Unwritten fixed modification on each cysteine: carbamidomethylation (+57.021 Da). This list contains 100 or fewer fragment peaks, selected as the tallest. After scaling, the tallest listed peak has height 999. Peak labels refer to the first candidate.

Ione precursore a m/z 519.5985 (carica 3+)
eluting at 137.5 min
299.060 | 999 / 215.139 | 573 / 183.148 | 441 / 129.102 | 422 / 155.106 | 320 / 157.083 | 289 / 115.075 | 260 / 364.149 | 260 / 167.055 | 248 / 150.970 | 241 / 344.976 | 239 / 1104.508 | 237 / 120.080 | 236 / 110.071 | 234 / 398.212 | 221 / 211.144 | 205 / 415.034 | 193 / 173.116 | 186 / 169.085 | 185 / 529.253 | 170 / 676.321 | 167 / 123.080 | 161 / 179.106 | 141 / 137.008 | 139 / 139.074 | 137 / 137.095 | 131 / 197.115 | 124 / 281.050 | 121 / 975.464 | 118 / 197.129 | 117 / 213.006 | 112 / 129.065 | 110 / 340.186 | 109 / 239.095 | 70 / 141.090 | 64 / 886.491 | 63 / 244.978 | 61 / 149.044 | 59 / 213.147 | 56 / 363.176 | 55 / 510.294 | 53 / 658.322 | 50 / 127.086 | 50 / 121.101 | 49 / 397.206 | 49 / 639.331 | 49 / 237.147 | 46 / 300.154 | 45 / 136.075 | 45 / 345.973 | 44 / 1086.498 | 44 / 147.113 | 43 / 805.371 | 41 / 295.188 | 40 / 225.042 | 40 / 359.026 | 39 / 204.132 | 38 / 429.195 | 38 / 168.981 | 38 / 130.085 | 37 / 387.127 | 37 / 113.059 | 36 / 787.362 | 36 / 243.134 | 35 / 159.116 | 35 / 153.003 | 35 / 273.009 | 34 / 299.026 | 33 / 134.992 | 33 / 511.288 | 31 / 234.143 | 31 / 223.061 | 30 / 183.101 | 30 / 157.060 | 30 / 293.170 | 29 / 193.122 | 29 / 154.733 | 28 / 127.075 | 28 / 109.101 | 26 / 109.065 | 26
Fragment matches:
147.113 y1+
204.132 y2+
398.212 y4+
529.253 y5+
676.321 y6+
805.371 y7+
975.464 y9+
1104.508 y10+
243.134 b2+
340.186 b3+
639.331 b6+
129.102 y1-H2O+
130.085 y1-NH3+
787.362 y7-H2O+
1086.498 y10-H2O+
215.139 a2+
300.154 int IEG
397.206 int PIEG
429.195 int EGLE
110.071 immonium H
120.080 immonium F
Likeliest peptide: EIPIEGLEFMGHGK
Chance of being right: 0.99
Lower-ranked matches: n/a
PTMs: none | Chemical formula: C70H109N17O21S | Calculated monoisotopic mass: 1555.7705 Da | Mass error: +2.1 ppm | Share of listed intensity explained: 30% | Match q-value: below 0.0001 | Residues the ladder does not order: E1-I2, G11-H12

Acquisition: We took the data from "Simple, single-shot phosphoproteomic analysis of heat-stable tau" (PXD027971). Species in the dataset: Macaca mulatta and Rattus norvegicus. Sample conditions: material: dorsolateral prefrontal cortex; time: 28.6 years of age; age group: aged; extract: heat-stable fraction, total lysate (unenriched). Proteolysis: trypsin. Measurements were performed with Q Exactive as the instrument.